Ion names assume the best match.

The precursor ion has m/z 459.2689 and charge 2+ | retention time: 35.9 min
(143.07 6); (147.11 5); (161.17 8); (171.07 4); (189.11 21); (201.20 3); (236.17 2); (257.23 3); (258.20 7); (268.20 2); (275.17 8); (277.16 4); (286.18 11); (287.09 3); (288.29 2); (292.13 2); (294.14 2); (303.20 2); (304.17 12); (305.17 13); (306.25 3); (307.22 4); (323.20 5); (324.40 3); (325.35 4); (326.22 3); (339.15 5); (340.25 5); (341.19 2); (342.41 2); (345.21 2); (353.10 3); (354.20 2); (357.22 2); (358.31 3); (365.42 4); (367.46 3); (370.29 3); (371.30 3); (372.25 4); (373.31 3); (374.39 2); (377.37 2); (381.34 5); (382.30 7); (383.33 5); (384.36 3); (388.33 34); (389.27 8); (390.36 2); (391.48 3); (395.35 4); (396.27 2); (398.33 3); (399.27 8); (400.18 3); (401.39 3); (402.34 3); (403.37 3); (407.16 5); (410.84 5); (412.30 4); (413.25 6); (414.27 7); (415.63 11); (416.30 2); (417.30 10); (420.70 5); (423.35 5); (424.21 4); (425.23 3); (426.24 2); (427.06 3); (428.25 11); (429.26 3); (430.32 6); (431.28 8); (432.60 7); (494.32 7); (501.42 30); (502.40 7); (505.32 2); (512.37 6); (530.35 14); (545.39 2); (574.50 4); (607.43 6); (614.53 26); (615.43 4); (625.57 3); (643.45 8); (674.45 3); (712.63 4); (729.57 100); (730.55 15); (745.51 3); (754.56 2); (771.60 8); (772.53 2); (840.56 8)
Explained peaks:
729.57  y(6)
388.33  y(3)
501.42  y(4)
614.53  y(5)
189.11  b(2)
730.55  y(6) iso1
530.35  b(5)
304.17  b(3)
286.18  b(3)-H2O
417.30  b(4)
771.60  b(7)
389.27  y(3) iso1
643.45  b(6)
275.17  y(2)
399.27  b(4)-H2O
161.17  a(2)
258.20  y(2)-NH3
512.37  b(5)-H2O
147.11  y(1)
257.23  y(2)-H2O
370.29  y(3)-H2O
772.53  b(7) iso1
Proposed sequence: STDLLLQK [99%]
Calculated mass: 916.5229 Da; Error: +0.3 ppm; Bond coverage: 6 of 7; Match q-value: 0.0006; From protein: Histone H3 (TCDM_14033, V5BEW0); Organism: Trypanosoma cruzi

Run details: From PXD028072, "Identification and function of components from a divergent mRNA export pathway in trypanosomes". The origin of the sample is Trypanosoma cruzi Dm28c. The proteins underwent trypsin digestion. Data were collected on LTQ Orbitrap XL ETD. Fragment m/z values are accurate only to about 0.5.